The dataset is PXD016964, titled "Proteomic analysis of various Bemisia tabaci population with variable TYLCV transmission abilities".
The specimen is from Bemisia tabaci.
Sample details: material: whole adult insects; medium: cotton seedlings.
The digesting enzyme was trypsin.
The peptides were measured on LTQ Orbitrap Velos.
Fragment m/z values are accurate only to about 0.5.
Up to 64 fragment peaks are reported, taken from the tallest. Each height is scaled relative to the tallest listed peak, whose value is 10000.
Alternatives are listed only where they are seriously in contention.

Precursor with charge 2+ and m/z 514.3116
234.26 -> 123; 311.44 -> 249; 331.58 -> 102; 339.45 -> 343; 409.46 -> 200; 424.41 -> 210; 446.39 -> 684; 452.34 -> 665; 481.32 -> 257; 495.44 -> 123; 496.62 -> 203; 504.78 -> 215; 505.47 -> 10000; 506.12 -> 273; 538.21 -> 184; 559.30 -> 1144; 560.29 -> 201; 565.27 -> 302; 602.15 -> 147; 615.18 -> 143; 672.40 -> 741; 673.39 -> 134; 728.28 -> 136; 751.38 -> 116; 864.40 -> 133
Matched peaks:
ion	m/z
precursor-H2O^2+	505.47
y5	559.30
y6	672.40
y4	446.39
b5-NH3	452.34
b4-NH3	339.45
b6-NH3	565.27
y5 iso1	560.29
y6 iso1	673.39
Rank 1: QGGLLIDAIK
Confidence: 0.90
PTMs: none
Elemental formula: C46H82N12O14
Calculated monoisotopic mass: 1026.6073 Da
Explained intensity: 83%
Cleavages seen: 3 of 9
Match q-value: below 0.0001
Protein: Glutathione peroxidase (BEMITA_LOCUS8118, A0A9P0AE20)
Residues: 168-177
Protein's organism: Bemisia tabaci
Stretches of unproven order: Q1-L4, D7-K10